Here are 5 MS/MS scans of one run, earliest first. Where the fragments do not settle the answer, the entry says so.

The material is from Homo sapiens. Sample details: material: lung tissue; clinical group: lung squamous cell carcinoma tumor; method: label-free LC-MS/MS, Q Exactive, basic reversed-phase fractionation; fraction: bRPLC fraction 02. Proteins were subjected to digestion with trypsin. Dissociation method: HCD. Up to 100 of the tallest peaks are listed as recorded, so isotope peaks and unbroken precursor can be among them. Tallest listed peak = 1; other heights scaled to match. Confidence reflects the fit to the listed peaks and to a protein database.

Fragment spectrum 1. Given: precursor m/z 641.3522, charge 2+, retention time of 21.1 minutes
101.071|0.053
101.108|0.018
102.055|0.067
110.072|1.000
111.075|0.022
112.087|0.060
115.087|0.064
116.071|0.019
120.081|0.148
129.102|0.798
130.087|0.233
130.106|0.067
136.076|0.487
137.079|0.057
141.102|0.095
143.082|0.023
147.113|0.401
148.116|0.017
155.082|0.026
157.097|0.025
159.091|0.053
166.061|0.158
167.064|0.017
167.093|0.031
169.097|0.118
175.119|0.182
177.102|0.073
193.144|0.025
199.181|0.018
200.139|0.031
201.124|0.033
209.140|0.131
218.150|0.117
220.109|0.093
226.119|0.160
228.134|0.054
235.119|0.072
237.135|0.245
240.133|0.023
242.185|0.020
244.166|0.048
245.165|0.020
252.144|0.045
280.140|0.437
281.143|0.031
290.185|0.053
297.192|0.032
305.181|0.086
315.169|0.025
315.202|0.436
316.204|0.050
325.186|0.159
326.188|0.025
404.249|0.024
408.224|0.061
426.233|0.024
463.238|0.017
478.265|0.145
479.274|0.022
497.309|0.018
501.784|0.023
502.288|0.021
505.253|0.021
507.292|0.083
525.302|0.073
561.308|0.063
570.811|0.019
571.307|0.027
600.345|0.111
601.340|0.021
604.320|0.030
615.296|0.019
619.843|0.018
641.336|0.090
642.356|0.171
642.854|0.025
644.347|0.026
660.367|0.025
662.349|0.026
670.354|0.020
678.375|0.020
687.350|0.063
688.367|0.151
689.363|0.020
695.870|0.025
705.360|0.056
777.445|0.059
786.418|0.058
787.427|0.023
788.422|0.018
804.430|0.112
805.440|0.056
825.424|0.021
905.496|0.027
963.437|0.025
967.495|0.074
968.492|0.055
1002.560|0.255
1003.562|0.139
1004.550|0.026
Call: [+43.0058]-VHPQVTVYPAK (prob. 99%)
Labelled peaks:
- Q immonium, 101.071
- K immonium, 101.108
- H immonium, 110.072
- H immonium isotope, 111.075
- a1, 115.087
- y1-H2O, 129.102
- y1-NH3, 130.087
- y1-H2O isotope, 130.106
- Y immonium, 136.076
- Y immonium isotope, 137.079
- int. PA-CO, 141.102
- b1, 143.082
- y1, 147.113
- y1 isotope, 148.116
- int. PA, 169.097
- y2-H2O, 200.139
- y2-NH3, 201.124
- y2, 218.150
- int. PQ, 226.119
- int. QV, 228.134
- int. HP, 235.119
- a2, 252.144
- b2, 280.140
- b2 isotope, 281.143
- y3-H2O, 297.192
- y3, 315.202
- y3 isotope, 316.204
- int. PQV, 325.186
- int. PQV isotope, 326.188
- int. PQVT, 426.233
- y4, 478.265
- y9++, 501.784
- y9++ isotope, 502.288
- b4, 505.253
- int. PQVTV, 525.302
- y10-H2O++, 561.308
- b5, 604.320
- y6-H2O, 660.367
- y6, 678.375
- b6-H2O, 687.350
- int. PQVTVY, 688.367
- b6, 705.360
- y7, 777.445
- b7-H2O, 786.418
- b7-H2O isotope, 787.427
- b7, 804.430
- b7 isotope, 805.440
- y8, 905.496
- b8, 967.495
- b8 isotope, 968.492
- y9, 1002.560
- y9 isotope, 1003.562

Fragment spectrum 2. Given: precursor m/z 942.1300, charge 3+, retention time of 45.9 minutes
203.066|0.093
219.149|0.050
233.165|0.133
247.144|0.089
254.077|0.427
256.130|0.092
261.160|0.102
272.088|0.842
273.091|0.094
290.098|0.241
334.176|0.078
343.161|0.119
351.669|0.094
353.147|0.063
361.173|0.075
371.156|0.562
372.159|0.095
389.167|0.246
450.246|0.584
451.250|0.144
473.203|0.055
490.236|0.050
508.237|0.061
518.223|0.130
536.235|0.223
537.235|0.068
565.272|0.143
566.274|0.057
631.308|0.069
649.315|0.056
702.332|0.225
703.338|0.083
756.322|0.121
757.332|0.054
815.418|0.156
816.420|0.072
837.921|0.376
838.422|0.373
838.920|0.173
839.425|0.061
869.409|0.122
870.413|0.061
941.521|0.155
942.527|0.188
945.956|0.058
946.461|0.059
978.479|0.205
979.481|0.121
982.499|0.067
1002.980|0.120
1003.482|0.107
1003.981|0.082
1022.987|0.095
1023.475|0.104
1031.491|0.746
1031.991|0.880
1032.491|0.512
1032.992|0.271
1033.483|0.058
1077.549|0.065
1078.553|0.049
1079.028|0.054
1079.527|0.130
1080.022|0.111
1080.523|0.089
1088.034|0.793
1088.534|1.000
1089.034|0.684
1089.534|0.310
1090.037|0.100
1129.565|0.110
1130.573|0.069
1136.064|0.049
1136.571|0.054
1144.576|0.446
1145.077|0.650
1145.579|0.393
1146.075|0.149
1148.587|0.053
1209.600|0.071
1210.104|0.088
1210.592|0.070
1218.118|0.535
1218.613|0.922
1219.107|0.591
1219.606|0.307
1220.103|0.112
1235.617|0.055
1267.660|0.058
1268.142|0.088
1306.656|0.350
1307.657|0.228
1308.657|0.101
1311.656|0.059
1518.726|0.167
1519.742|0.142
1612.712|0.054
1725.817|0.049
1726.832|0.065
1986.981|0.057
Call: DSSVFILGNTDRPDASAVYLHDFQR at M+1 (prob. 90%)
Labelled peaks:
- b2, 203.066
- int. VF-CO, 219.149
- int. FI-CO, 233.165
- int. VF, 247.144
- int. FI, 261.160
- b3-H2O, 272.088
- b3-H2O isotope, 273.091
- b3, 290.098
- int. SVF, 334.176
- y5++, 351.669
- a4, 361.173
- b4-H2O, 371.156
- b4-H2O isotope, 372.159
- b4, 389.167
- y3, 450.246
- y3 isotope, 451.250
- a5, 508.237
- b5-H2O, 518.223
- b5, 536.235
- b5 isotope, 537.235
- y4, 565.272
- y4 isotope, 566.274
- b6-H2O, 631.308
- b6, 649.315
- y5, 702.332
- y5 isotope, 703.338
- y6, 815.418
- y6 isotope, 816.420
- y14++, 837.921
- y14++ isotope, 838.422
- y14++ 2nd isotope, 838.920
- y14++ 3rd isotope, 839.425
- y16++, 945.956
- y16++ isotope, 946.461
- y7, 978.479
- y7 isotope, 979.481
- y17++, 1002.980
- y17++ isotope, 1003.482
- y17++ 2nd isotope, 1003.981
- y18-NH3++, 1022.987
- y18++, 1031.491
- y18++ isotope, 1031.991
- y18++ 2nd isotope, 1032.491
- y18++ 3rd isotope, 1032.992
- y8, 1077.549
- y8 isotope, 1078.553
- y19-H2O++, 1079.028
- y19-NH3++, 1079.527
- y19-NH3++ isotope, 1080.022
- y19-NH3++ 2nd isotope, 1080.523
- y19++, 1088.034
- y19++ isotope, 1088.534
- y19++ 2nd isotope, 1089.034
- y19++ 3rd isotope, 1089.534
- y20-NH3++, 1136.064
- y20-NH3++ isotope, 1136.571
- y20++, 1144.576
- y20++ isotope, 1145.077
- y20++ 2nd isotope, 1145.579
- y20++ 3rd isotope, 1146.075
- y9, 1148.587
- y21-NH3++, 1209.600
- y21-NH3++ isotope, 1210.104
- y21++, 1218.118
- y21++ isotope, 1218.613
- y21++ 2nd isotope, 1219.107
- y21++ 3rd isotope, 1219.606
- y10, 1235.617
- y11, 1306.656
- y11 isotope, 1307.657
- y11 2nd isotope, 1308.657
- y13, 1518.726
- y13 isotope, 1519.742

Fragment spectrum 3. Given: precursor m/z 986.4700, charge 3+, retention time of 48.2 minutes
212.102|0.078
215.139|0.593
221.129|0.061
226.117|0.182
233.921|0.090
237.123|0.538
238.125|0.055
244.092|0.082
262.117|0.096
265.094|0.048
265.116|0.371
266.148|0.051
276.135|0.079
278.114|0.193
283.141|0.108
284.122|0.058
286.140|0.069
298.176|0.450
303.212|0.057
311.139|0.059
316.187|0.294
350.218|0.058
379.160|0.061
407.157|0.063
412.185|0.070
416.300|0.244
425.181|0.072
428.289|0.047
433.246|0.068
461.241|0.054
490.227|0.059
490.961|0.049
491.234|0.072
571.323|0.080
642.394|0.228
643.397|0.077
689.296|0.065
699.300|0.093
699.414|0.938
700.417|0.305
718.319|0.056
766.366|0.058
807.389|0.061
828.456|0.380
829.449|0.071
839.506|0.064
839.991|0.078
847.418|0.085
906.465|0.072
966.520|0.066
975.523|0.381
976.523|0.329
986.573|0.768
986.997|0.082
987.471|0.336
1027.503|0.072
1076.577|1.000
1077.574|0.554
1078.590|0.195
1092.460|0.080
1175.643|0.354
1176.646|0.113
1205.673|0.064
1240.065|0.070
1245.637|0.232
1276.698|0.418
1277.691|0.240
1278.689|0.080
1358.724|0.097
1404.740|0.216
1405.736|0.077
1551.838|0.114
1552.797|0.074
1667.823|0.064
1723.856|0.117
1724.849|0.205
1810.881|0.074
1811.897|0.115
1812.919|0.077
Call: TLTYFNYDQSGDFQTVTFEGPEIRK at M+1 (prob. 60%) / TLTYFN[+0.9840]YDQSGDFQTVTFEGPEIRK (prob. 15%) / TLTYFNYDQSGDFQ[+0.9840]TVTFEGPEIRK (prob. 10%)
Labelled peaks (best match):
- b2, 215.139
- int. TY-CO, 237.123
- int. TY-CO isotope, 238.125
- int. DQ, 244.092
- int. FN, 262.117
- int. TY, 265.116
- int. FQ, 276.135
- int. NY, 278.114
- int. EGP, 284.122
- b3-H2O, 298.176
- y2, 303.212
- int. YF, 311.139
- b3, 316.187
- int. YDQ, 407.157
- int. TYF, 412.185
- y3, 416.300
- int. YFN, 425.181
- b4-H2O, 461.241
- y5, 642.394
- y5 isotope, 643.397
- y6, 699.414
- y6 isotope, 700.417
- y7, 828.456
- y8, 975.523
- y8 isotope, 976.523
- y18++, 1027.503
- y9, 1076.577
- y9 isotope, 1077.574
- y10, 1175.643
- y10 isotope, 1176.646
- y11, 1276.698
- y11 isotope, 1277.691
- y11 2nd isotope, 1278.689
- y12, 1404.740
- y12 isotope, 1405.736
- y13, 1551.838
- y15, 1723.856
- y15 isotope, 1724.849
- y16, 1810.881
- y16 isotope, 1811.897

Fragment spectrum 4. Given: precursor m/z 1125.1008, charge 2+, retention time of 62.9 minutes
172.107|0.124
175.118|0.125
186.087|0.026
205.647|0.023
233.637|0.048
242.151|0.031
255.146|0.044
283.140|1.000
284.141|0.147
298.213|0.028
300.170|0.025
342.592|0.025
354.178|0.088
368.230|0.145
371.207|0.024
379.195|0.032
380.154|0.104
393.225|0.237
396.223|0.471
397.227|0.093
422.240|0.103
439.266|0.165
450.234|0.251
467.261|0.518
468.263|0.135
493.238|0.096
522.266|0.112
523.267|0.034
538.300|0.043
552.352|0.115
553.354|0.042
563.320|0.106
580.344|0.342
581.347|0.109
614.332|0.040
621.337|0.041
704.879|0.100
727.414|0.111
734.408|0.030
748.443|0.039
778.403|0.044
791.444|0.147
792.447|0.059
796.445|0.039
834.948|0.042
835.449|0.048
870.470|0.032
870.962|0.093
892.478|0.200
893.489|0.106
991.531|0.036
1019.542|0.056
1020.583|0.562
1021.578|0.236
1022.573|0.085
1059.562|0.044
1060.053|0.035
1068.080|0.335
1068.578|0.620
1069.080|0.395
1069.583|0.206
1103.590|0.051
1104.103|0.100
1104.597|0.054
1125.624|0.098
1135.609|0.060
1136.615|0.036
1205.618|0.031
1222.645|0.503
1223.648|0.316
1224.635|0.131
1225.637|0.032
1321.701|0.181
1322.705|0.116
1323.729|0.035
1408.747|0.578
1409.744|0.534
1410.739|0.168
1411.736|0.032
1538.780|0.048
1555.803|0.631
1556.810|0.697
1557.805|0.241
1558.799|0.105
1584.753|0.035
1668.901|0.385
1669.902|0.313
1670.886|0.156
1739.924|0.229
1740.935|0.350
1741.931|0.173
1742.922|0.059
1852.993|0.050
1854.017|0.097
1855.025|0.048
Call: [+43.0058]-APGQLALFSVSDKTGLVEFAR (prob. 99%)
Labelled peaks:
- y1, 175.118
- int. GQ, 186.087
- int. QL, 242.151
- int. PGQ, 283.140
- int. PGQ isotope, 284.141
- int. LAL, 298.213
- b4-NH3, 380.154
- y3, 393.225
- int. PGQL, 396.223
- int. PGQL isotope, 397.227
- int. PGQLA, 467.261
- int. PGQLA isotope, 468.263
- b5-NH3, 493.238
- y4, 522.266
- y4 isotope, 523.267
- int. PGQLAL, 580.344
- int. PGQLAL isotope, 581.347
- y5, 621.337
- y13++, 704.879
- y6, 734.408
- y14++, 778.403
- y7, 791.444
- y7 isotope, 792.447
- y15++, 834.948
- y15++ isotope, 835.449
- y16++, 870.470
- y8, 892.478
- y8 isotope, 893.489
- y19++, 1019.542
- y9, 1020.583
- y9 isotope, 1021.578
- y9 2nd isotope, 1022.573
- y20-NH3++, 1059.562
- y20++, 1068.080
- y20++ isotope, 1068.578
- y20++ 2nd isotope, 1069.080
- y20++ 3rd isotope, 1069.583
- y10, 1135.609
- y10 isotope, 1136.615
- y11-NH3, 1205.618
- y11, 1222.645
- y11 isotope, 1223.648
- y12, 1321.701
- y12 isotope, 1322.705
- y13, 1408.747
- y13 isotope, 1409.744
- y13 2nd isotope, 1410.739
- y13 3rd isotope, 1411.736
- y14-NH3, 1538.780
- y14, 1555.803
- y14 isotope, 1556.810
- y14 2nd isotope, 1557.805
- y14 3rd isotope, 1558.799
- y15, 1668.901
- y15 isotope, 1669.902
- y16, 1739.924
- y16 isotope, 1740.935
- y16 2nd isotope, 1741.931
- y16 3rd isotope, 1742.922
- y17, 1852.993

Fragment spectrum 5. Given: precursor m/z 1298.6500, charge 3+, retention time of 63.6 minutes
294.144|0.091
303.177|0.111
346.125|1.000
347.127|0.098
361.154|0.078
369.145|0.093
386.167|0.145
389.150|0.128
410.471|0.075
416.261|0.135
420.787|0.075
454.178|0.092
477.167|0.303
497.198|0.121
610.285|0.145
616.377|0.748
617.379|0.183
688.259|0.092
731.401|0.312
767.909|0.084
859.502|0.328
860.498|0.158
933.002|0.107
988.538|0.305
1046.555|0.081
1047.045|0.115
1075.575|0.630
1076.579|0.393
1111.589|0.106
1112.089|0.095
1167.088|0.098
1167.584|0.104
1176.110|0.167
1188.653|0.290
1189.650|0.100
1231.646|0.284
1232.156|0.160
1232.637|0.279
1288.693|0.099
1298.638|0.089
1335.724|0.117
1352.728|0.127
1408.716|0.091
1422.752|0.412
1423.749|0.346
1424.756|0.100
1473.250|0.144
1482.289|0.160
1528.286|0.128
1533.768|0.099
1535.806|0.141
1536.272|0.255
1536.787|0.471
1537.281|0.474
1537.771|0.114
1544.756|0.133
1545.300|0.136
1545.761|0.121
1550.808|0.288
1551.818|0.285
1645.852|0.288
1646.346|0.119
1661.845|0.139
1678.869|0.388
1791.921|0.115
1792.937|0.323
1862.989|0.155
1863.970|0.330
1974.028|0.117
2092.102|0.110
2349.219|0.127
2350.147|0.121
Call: SEEMQTVQQEQLLQETQALQQSFLSEKDSLLQR at M+1 (prob. 85%)
Labelled peaks:
- y2, 303.177
- b3, 346.125
- b3 isotope, 347.127
- int. MQT, 361.154
- int. QQE, 386.167
- int. EMQ, 389.150
- y3, 416.261
- b4, 477.167
- y5, 616.377
- y5 isotope, 617.379
- b6-H2O, 688.259
- y6, 731.401
- y7, 859.502
- y7 isotope, 860.498
- y8, 988.538
- y18++, 1046.555
- y9, 1075.575
- y9 isotope, 1076.579
- y10, 1188.653
- y10 isotope, 1189.650
- y21++, 1231.646
- y21++ isotope, 1232.156
- y11, 1335.724
- y12, 1422.752
- y12 isotope, 1423.749
- y12 2nd isotope, 1424.756
- y13-NH3, 1533.768
- y26-H2O++, 1535.806
- y26-NH3++, 1536.272
- y13, 1550.808
- y13 isotope, 1551.818
- y14-NH3, 1661.845
- y14, 1678.869
- y16, 1862.989
- y17-NH3, 1974.028
- y18, 2092.102
- y20, 2349.219